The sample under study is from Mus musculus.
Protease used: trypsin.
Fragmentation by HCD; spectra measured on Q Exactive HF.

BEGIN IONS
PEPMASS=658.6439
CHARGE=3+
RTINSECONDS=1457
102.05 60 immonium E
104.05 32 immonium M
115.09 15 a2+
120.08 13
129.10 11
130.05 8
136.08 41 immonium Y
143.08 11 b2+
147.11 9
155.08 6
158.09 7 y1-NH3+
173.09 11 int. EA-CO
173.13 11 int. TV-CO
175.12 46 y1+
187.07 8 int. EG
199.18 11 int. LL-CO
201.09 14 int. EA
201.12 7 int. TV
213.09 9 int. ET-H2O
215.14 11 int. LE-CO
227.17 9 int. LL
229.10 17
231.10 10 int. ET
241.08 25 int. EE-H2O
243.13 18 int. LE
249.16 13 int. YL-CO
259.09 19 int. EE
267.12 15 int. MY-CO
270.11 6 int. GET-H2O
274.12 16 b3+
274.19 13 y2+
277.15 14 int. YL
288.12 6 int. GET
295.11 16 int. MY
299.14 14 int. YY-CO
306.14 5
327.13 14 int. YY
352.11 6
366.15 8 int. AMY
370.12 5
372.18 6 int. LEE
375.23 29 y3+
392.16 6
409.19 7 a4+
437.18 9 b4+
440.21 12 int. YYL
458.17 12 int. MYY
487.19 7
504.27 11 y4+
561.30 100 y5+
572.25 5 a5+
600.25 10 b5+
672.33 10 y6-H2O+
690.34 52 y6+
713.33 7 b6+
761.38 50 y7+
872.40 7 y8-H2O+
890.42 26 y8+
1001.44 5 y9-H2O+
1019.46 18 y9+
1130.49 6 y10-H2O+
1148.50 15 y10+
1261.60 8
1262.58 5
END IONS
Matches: {"AAMYYLLEEEAEGETVR": 0.99}
PTMs: none | Calculated monoisotopic mass: 1972.9088 Da | Backbone bonds with an ion: 15 of 16 | Protein match: NACHT, LRR and PYD domains-containing protein 3 (Nlrp3, Q8R4B8) | Location: 526-542 | Neutral mass: 1972.910 Da | Cleavage: one end was not made by the enzyme | Stretches of unproven order: none